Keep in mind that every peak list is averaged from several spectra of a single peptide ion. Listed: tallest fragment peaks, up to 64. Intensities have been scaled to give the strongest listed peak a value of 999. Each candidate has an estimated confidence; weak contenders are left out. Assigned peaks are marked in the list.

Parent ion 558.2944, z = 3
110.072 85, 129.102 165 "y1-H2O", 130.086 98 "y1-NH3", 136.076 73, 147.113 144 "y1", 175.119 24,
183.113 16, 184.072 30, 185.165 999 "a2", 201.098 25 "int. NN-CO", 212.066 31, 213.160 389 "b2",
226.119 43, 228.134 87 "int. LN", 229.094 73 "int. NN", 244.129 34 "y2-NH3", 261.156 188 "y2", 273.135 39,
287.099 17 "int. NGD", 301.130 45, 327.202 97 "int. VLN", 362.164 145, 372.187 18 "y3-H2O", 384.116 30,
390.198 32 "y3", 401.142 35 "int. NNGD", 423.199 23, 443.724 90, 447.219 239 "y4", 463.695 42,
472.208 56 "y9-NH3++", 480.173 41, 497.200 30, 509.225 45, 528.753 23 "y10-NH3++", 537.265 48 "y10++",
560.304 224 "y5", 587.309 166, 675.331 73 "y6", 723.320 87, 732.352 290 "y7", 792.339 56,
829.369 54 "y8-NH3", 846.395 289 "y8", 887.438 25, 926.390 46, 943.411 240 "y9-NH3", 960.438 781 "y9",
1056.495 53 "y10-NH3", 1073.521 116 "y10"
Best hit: VIC(cam)KVLNNGDLGENK - 99%
Cleavages seen: 11 of 14 | Species: Escherichia coli | Residues whose order the peaks leave open: V1-I2, C3-V5

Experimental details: Source species: Escherichia coli. Ions fragmented via HCD.